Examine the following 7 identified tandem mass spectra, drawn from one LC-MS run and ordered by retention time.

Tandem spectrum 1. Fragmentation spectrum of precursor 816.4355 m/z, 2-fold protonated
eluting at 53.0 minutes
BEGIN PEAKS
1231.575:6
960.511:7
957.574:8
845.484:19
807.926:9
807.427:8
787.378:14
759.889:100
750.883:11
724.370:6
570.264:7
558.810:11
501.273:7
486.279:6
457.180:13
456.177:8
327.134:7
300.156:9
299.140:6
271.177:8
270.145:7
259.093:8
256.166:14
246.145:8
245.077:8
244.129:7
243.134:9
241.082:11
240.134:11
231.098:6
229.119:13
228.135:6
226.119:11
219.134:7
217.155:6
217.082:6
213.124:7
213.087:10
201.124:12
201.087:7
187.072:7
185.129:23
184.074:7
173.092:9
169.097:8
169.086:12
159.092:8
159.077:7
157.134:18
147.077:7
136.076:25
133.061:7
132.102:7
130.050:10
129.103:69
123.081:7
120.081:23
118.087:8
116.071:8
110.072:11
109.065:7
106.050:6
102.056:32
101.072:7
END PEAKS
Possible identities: {"ALAMERDGSSGGVIRL": "90%"}
Molecular formula: C67H118N22O23S; Species: Mus musculus
Identified fragments:
| m/z | ion |
|---|---|
| 132.102 | y(1) |
| 845.484 | y(9) |
| 960.511 | y(10) |
| 558.810 | y(11)++ |
| 724.370 | y(14)++ |
| 185.129 | b(2) |
| 256.166 | b(3) |
| 787.378 | b(7) |
| 1231.575 | b(13) |
| 750.883 | b(15)++ |
| 271.177 | y(2)-NH3 |
| 157.134 | a(2) |
| 807.427 | precursor-H2O++ |
| 102.056 | imm(E) |
| 807.926 | precursor-H2O++ iso1 |

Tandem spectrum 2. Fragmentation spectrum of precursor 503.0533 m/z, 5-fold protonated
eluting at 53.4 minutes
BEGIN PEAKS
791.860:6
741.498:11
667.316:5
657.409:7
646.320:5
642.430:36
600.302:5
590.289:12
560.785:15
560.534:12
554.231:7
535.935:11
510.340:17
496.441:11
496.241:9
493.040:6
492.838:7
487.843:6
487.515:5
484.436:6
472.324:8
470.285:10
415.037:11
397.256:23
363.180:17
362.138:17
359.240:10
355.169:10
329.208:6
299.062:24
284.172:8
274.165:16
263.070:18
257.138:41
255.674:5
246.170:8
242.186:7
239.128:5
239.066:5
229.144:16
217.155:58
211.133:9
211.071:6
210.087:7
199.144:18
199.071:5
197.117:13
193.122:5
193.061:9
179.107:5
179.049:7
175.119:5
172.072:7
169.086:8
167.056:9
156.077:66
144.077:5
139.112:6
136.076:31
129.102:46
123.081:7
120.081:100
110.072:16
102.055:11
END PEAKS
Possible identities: {"NGTGGRSIYGEKFEDENFILKH": "90%"}
Molecular formula: C111H167N31O36; Species: Mus musculus
Identified fragments:
| m/z | ion |
|---|---|
| 156.077 | y(1) |
| 284.172 | y(2) |
| 397.256 | y(3) |
| 510.340 | y(4) |
| 255.674 | y(4)++ |
| 657.409 | y(5) |
| 329.208 | y(5)++ |
| 646.320 | y(10)++ |
| 535.935 | y(13)+++ |
| 590.289 | y(14)+++ |
| 172.072 | b(2) |
| 144.077 | a(2) |
| 102.055 | imm(E) |
| 110.072 | imm(H) |
| 120.081 | imm(F) |
| 136.076 | imm(Y) |

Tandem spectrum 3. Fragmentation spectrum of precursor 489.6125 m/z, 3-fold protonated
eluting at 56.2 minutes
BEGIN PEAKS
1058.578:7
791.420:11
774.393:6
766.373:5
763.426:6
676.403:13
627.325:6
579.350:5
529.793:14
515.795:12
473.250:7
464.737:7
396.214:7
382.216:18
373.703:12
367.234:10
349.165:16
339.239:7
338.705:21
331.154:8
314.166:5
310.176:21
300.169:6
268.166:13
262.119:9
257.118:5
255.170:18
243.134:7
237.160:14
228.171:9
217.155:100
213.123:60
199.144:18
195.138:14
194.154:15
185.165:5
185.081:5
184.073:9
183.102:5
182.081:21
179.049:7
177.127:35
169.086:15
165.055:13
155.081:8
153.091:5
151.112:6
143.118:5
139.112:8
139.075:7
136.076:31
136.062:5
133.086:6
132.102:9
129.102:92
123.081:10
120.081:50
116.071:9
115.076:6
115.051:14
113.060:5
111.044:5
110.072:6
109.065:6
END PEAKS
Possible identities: {"KDRPFFPGLVKY": "99%"}
Molecular formula: C72H107N17O16
Identified fragments:
| m/z | ion |
|---|---|
| 182.081 | y(1) |
| 310.176 | y(2) |
| 579.350 | y(5) |
| 676.403 | y(6) |
| 338.705 | y(6)++ |
| 791.420 | b(6) |
| 396.214 | b(6)++ |
| 473.250 | b(8)++ |
| 1058.578 | b(9) |
| 529.793 | b(9)++ |
| 382.216 | b(3)-H2O |
| 627.325 | b(5)-NH3 |
| 314.166 | b(5)-NH3++ |
| 774.393 | b(6)-NH3 |
| 464.737 | b(8)-NH3++ |
| 763.426 | a(6) |
| 268.166 | internal-PGL |
| 367.234 | internal-PGLV |
| 120.081 | imm(F) |
| 136.076 | imm(Y) |

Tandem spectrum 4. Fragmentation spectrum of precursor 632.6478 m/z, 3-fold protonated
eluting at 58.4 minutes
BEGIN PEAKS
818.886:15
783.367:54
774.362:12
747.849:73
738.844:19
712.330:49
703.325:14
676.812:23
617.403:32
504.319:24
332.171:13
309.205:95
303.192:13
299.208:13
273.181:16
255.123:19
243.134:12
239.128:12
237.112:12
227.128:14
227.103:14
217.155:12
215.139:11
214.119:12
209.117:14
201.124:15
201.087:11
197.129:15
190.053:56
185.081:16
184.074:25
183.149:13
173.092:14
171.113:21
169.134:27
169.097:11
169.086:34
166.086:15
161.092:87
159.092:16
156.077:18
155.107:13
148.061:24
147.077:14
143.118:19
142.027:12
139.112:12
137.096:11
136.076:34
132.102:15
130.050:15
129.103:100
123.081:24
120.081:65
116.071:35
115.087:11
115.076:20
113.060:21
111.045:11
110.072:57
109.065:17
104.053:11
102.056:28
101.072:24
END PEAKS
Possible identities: {"(+42.01)-M(+15.99)EPLHKDAETAAAAAAVAA": "90%"}
Molecular formula: C80H130N22O29S; Species: Mus musculus
Identified fragments:
| m/z | ion |
|---|---|
| 161.092 | y(2) |
| 190.053 | b(1) |
| 676.812 | b(12)++ |
| 712.330 | b(13)++ |
| 747.849 | b(14)++ |
| 783.367 | b(15)++ |
| 818.886 | b(16)++ |
| 703.325 | b(13)-H2O++ |
| 738.844 | b(14)-H2O++ |
| 774.362 | b(15)-H2O++ |
| 214.119 | internal-AAA |
| 102.056 | imm(E) |
| 104.053 | imm(M) |
| 110.072 | imm(H) |

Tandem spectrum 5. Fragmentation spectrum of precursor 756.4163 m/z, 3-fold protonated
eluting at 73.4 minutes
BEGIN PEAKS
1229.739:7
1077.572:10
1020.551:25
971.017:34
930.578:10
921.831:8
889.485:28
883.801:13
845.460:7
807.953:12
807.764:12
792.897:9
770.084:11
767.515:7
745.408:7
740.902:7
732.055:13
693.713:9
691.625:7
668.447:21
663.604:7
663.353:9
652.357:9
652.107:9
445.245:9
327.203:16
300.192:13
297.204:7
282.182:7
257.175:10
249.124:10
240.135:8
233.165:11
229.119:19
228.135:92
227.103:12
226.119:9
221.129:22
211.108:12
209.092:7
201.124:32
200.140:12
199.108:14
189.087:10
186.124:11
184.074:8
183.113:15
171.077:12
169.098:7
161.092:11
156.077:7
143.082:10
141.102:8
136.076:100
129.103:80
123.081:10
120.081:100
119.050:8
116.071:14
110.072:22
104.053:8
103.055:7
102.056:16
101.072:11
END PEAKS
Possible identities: {"INVYYNEAAGNKYVPRAILV": "90%"}
Molecular formula: C105H163N27O29; Species: Mus musculus
Identified fragments:
| m/z | ion |
|---|---|
| 668.447 | y(6) |
| 767.515 | y(7) |
| 930.578 | y(8) |
| 1229.739 | y(11) |
| 807.953 | y(15)++ |
| 889.485 | y(16)++ |
| 971.017 | y(17)++ |
| 1020.551 | y(18)++ |
| 1077.572 | y(19)++ |
| 228.135 | b(2) |
| 327.203 | b(3) |
| 211.108 | b(2)-NH3 |
| 200.140 | a(2) |
| 102.056 | imm(E) |
| 136.076 | imm(Y) |

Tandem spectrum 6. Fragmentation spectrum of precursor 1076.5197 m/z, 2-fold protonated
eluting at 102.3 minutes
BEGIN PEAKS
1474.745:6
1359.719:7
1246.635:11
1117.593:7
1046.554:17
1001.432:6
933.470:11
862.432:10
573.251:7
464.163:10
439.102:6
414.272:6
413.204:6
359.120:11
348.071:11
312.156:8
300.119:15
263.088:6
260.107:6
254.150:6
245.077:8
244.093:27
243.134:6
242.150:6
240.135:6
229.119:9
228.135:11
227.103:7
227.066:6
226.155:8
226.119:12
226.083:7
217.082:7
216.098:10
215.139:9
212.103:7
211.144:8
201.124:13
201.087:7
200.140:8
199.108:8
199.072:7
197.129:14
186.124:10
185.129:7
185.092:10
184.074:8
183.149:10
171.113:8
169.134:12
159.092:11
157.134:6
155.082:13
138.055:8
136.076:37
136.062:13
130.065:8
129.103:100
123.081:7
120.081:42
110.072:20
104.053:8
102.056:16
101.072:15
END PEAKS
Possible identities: {"LAKTAFDDAIAELDTLNEDS": "99%"}
Molecular formula: C92H146N22O37; Species: Mus musculus
Identified fragments:
| m/z | ion |
|---|---|
| 464.163 | y(4) |
| 185.129 | b(2) |
| 414.272 | b(4) |
| 862.432 | b(8) |
| 933.470 | b(9) |
| 1046.554 | b(10) |
| 1117.593 | b(11) |
| 1246.635 | b(12) |
| 1359.719 | b(13) |
| 1474.745 | b(14) |
| 157.134 | a(2) |
| 102.056 | imm(E) |
| 120.081 | imm(F) |

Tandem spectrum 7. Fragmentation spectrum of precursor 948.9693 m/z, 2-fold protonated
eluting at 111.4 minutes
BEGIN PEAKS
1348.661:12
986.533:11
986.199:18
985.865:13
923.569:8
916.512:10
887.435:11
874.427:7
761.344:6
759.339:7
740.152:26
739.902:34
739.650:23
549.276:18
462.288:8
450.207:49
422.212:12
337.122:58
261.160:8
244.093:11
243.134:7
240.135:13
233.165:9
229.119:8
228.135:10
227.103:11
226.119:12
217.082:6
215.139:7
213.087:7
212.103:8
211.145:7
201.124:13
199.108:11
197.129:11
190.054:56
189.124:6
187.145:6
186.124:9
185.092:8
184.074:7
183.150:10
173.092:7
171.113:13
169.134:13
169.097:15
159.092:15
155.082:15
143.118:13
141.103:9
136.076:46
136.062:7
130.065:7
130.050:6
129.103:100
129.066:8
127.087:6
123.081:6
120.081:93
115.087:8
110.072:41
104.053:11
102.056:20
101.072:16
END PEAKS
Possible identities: {"(+42.01)-M(+15.99)FLVNSFLKGGGGGGGGGGLG": "90%"}
Molecular formula: C83H129N23O26S; Species: Mus musculus
Identified fragments:
| m/z | ion |
|---|---|
| 189.124 | y(2) |
| 759.339 | y(12) |
| 887.435 | y(13) |
| 1348.661 | y(17) |
| 190.054 | b(1) |
| 337.122 | b(2) |
| 450.207 | b(3) |
| 549.276 | b(4) |
| 171.113 | y(2)-H2O |
| 228.135 | y(3)-H2O |
| 422.212 | a(3) |
| 104.053 | imm(M) |
| 120.081 | imm(F) |

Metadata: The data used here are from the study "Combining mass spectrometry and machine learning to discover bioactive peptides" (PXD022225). Taxon: Mus musculus. Sample details: material: brain; strain: C57BL/KS; genotype: Lepr db/+; health: lean control; time: age 15 weeks. No protease was used to prepare these peptides. Precursor fragmentation: HCD.